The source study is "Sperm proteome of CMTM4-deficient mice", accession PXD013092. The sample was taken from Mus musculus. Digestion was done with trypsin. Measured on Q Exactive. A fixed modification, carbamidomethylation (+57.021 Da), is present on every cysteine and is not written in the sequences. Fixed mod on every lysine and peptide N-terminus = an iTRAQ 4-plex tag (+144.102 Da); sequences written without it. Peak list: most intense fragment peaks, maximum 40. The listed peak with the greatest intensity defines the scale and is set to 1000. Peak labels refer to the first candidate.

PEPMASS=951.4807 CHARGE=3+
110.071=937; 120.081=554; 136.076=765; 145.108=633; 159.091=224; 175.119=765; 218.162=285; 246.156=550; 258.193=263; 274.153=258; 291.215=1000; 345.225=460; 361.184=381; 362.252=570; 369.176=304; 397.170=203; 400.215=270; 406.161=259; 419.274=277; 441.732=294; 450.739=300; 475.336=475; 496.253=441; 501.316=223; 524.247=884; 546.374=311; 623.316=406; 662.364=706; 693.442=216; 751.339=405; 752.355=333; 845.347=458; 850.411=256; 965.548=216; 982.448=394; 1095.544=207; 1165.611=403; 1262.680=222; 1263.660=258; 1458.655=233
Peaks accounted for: 110.071 imm. H | 136.076 imm. Y | 175.119 y1 | 662.364 b5 | 145.108 cleaved tag | 120.081 imm. F | 1165.611 y9 | 450.739 b7^2 | 441.732 b7-18^2 | 400.215 b6^2 | 258.193 b1 | 159.091 imm. W | 1262.680 y10
Sequence: LAFADHTVNYADQPPNSWFIVFR
Probability correct: 90%
Modified residues: only the fixed ones | Elemental formula: C132[13C]3H190N33[15N]O35 | Calculated monoisotopic mass: 2851.4204 Da | Mass error: -0.0 ppm | Explained intensity: 38% | Bonds covered: 7 of 22 | From protein: Androglobin (Adgb, G3UZ78) | Position in protein: 985-1007 | Species: Mus musculus | Stretches of unproven order: A2-D5, V8-Q13, P15-F22